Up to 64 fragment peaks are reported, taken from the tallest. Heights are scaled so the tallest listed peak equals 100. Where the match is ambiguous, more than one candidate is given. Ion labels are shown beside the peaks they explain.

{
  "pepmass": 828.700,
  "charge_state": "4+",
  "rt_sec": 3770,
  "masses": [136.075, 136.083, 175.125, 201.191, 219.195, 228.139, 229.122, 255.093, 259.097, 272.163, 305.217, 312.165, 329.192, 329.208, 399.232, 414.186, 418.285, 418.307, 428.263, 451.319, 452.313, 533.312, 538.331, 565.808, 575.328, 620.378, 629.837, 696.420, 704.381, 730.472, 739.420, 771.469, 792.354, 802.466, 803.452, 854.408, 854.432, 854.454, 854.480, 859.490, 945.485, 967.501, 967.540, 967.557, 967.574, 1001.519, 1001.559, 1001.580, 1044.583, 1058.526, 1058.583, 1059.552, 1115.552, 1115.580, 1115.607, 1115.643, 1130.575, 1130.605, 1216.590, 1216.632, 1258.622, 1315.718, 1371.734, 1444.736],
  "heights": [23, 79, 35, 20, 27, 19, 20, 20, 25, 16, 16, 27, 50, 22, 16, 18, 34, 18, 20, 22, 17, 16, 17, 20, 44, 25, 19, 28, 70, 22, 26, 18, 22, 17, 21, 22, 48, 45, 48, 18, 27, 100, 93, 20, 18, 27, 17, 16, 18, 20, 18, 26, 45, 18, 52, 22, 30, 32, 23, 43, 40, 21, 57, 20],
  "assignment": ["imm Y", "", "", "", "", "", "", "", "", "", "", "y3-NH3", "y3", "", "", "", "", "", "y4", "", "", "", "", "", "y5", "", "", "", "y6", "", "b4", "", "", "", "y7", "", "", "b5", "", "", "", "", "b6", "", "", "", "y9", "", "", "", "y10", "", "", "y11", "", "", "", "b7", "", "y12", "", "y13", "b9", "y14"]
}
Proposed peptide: [iTRAQ8plex]-ISYADLYQLAGVVAVEVTGGPTVEFVPGR
Conf.: very high
PTMs: an iTRAQ 8-plex tag on the N-terminus
Chemical formula: C145[13C]7H239N36[15N]O45
Calculated monoisotopic mass: 3310.7756 Da
Matched intensity: 34%
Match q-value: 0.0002
Protein: L-ascorbate peroxidase (Ahy_A03g016422, A0A445A8F3)
Residues: 90-118
Residues the ladder does not order: I1-A4, Q8-L9, A10-V15, P21-T22, P27-R29

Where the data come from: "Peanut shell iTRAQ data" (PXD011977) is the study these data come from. The sample material stems from Arachis hypogaea. Sample details: run type: fraction series; material: shell; extract: high-pH reversed-phase peptide fraction; itraq channels: mixed treatment conditions. Digest: trypsin. Instrument used: TripleTOF 5600.